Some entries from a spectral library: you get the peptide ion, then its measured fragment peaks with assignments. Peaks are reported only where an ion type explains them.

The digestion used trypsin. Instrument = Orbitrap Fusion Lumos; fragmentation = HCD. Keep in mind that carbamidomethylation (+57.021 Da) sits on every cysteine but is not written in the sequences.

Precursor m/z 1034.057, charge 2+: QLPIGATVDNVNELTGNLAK
129.102 38 y1-H2O
147.113 31 y1
201.124 35 y2-NH3
214.155 75 a2
218.150 27 y2
224.140 20 b2-H2O
242.150 44 b2
268.166 46 int(PIG)
339.204 69 b3
440.252 23 int(PIGAT)
492.283 27 b5-NH3
502.300 31 y5
603.345 43 y6
716.430 26 y7
904.983 19 y18-NH3++
913.488 100 y18++
959.518 50 y9
1025.055 20 parent-H2O++
1025.555 32 parent-NH3++
1172.629 23 y11
1287.655 60 y12
1386.723 24 y13
1487.773 27 y14
1488.775 31 y14 isotope
1615.832 22 y16
Probability: 99%

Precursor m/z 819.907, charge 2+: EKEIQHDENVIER
175.119 34 y1
240.135 27 b2-H2O
258.145 14 b2
304.162 12 y2
369.178 23 b3-H2O
387.189 37 b3
417.247 13 y3
482.262 9 b4-H2O
500.274 8 b4
506.247 11 y8++
626.819 14 y10++
630.359 11 y5
682.335 11 y11-H2O++
691.340 18 y11++
691.842 18 y11++ isotope
747.378 9 b6-H2O
755.388 16 y12++
759.401 25 y6
765.390 11 b6
810.904 91 parent-H2O++
811.404 100 parent-H2O++ isotope
874.428 42 y7
1011.487 85 y8
1122.522 11 y9-NH3
1139.546 44 y9
1252.632 19 y10
Probability: 99%